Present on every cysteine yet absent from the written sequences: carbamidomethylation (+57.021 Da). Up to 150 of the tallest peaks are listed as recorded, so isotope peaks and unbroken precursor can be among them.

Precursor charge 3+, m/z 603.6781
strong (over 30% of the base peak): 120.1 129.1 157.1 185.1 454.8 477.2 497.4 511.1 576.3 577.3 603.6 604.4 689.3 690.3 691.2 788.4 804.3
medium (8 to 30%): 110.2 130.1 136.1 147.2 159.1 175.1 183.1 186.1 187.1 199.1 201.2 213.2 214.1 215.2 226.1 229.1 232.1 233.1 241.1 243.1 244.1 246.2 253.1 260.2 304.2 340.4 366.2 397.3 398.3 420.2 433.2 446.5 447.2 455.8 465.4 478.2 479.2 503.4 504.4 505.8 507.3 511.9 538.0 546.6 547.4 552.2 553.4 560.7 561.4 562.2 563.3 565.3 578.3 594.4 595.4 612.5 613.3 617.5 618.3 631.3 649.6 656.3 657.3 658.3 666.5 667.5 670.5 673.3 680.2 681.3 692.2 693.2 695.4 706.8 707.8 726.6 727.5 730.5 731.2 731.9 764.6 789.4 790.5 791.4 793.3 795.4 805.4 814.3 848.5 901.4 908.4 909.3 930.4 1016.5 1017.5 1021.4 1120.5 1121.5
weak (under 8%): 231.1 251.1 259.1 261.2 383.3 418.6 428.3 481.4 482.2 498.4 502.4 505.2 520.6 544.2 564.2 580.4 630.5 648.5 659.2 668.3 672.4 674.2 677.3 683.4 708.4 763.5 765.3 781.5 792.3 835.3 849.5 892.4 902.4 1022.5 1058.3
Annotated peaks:
m/z 175.1: y1 +R
m/z 420.2: y4 +GST
m/z 477.2: y5 +G
m/z 576.3: y6 +V
m/z 689.3: y7 +L
m/z 788.4: y8 +V
m/z 901.4: y9 +I
m/z 1016.5: y10 +D
m/z 683.4: y13 2+ +VIH
m/z 848.5: y16 2+ +DKS
m/z 229.1: b2 +LD
m/z 656.3: b6
m/z 793.3: b7 +H
m/z 397.3: b7 2+
m/z 908.4: b8 +D
m/z 454.8: b8 2+
m/z 511.1: b9 2+ +I
m/z 1120.5: b10 +V
m/z 617.5: b11 2+ +L
m/z 695.4: b13 2+ +VG
m/z 157.1: y1-H2O
m/z 259.1: y2-NH3
m/z 478.2: y5 13C
m/z 690.3: y7 13C
m/z 789.4: y8 13C
m/z 902.4: y9 13C
m/z 909.3: b8 13C
m/z 1017.5: y10 13C
m/z 1121.5: b10 13C
Rank 1: LDKSVIHDIVLVGGSTR [99%]
Elemental formula: C79H137N23O25 | Intensity explained: 32% | Bonds covered: 12 of 16 | Protein: Heat shock 70 kDa protein cognate 4 (Hsc70-4, P11147)

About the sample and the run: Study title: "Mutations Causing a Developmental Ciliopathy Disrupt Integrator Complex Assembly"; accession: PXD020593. Species in the dataset: Drosophila melanogaster and Homo sapiens. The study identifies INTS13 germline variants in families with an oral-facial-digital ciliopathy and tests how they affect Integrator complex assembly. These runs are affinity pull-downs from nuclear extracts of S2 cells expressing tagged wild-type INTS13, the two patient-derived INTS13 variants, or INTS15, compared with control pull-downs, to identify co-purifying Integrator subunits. Conditions of this sample: strain: S2. The peptides come from proteins digested with trypsin. These spectra were measured on Orbitrap Fusion. Fragment m/z values are accurate only to about 0.5.